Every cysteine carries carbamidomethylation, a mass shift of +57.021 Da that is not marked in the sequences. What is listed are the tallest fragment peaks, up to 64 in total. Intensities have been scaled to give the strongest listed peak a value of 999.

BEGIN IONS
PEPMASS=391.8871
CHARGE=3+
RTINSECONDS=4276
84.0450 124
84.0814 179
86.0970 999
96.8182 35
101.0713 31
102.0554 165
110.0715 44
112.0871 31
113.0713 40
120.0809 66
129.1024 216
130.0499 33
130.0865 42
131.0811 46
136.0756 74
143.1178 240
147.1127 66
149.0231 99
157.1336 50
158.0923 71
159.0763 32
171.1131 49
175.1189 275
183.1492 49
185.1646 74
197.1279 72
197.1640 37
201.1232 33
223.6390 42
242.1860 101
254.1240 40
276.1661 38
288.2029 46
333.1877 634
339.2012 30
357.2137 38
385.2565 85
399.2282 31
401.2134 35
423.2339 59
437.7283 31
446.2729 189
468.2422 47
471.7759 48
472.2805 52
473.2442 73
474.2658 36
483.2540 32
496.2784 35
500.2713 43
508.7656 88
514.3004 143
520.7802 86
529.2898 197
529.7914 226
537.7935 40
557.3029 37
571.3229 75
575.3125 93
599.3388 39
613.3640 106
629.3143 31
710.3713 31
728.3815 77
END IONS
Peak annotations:
mz,ion
84.05,imm. E-H2O
84.08,imm. K-NH3
86.10,imm. L/I
102.06,imm. E
112.09,imm. R-NH3
131.08,int. GT-CO
143.12,int. IG-CO
158.09,y1-NH3
159.08,int. GT
171.11,int. IG
175.12,y1
223.64,y4++
276.17,y2
333.19,y3
339.20,b3-H2O
357.21,b3
446.27,y4
500.27,b9++
537.79,y9++
557.30,y5-H2O
575.31,y5
599.34,b5
710.37,b6-H2O
728.38,b6
ID: VKELEEIGTR (near certain, 99%)
Calculated monoisotopic mass: 1172.6401 Da; Precursor mass error: -0.5 ppm; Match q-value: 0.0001

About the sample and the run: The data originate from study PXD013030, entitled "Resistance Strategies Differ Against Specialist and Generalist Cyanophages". Recorded for this sample: organism: Synechococcus; treatment: uninfected. Digestion of the proteins employed trypsin. Precursors were fragmented using HCD; instrument: Q Exactive.